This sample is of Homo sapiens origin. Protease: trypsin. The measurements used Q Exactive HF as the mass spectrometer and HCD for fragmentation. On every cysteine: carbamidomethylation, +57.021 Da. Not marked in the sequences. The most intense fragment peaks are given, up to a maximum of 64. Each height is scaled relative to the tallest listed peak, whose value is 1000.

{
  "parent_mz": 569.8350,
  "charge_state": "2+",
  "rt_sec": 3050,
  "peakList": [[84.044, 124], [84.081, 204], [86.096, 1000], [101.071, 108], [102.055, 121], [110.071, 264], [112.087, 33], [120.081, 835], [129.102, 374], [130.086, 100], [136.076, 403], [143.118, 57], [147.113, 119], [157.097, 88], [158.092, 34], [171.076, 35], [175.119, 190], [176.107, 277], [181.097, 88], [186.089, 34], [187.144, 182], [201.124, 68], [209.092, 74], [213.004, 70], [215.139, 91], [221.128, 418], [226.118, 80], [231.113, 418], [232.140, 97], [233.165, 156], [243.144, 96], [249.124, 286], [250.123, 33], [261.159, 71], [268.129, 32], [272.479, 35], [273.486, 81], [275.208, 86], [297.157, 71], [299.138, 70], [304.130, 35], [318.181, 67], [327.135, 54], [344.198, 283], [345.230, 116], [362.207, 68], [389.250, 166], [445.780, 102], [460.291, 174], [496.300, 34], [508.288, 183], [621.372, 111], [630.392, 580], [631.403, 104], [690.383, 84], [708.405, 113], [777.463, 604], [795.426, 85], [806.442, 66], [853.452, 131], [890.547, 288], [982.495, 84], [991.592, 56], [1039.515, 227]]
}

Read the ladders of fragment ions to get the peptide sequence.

For the precursor at m/z 569.8350 in charge state 2+, the neutral mass is 1137.655 Da.

y series (read from the C-terminus; start 19.018, water plus a proton):
y1 147.113: +128.095 = K
y2 275.208: +128.095 = K
y3 389.250: +114.042 = N
y4 460.291: +71.041 = A
y6 630.392: +170.101 = a mass that would fit A + V, or G + L/I
y7 777.463: +147.071 = F
y8 890.547: +113.084 = L/I
y9 991.592: +101.045 = T
Going from the last y ion to the whole peptide (MH+): 147.07 = F

b series, N-terminal end first, starting from the mass of a proton (1.007):
b2 249.124: +248.117 = a mass that would fit F + T
b3 362.207: +113.083 = L/I

These singly charged ions give only part of the sequence: FTLF{170.101}ANKK. L = Leu or Ile.

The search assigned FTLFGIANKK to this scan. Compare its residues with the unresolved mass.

Gap 170.101 -> GI (170.106)
Whole peptide: calculated 1137.655 Da, measured 1137.655.

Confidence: secure
Annotation:
  84.081 imm K-NH3
  86.096 imm L/I
  120.081 imm F
  129.102 y1-H2O
  130.086 y1-NH3
  147.113 y1
  158.092 int AN-CO
  186.089 int AN
  187.144 int TL-CO
  215.139 int TL
  221.128 a2
  231.113 b2-H2O
  233.165 int LF-CO
  243.144 int NK
  249.124 b2
  261.159 int LF
  275.208 y2
  318.181 int LFG
  344.198 b3-H2O
  362.207 b3
  389.250 y3
  445.780 y8++
  460.291 y4
  496.300 y9++
  630.392 y6
  777.463 y7
  890.547 y8
  991.592 y9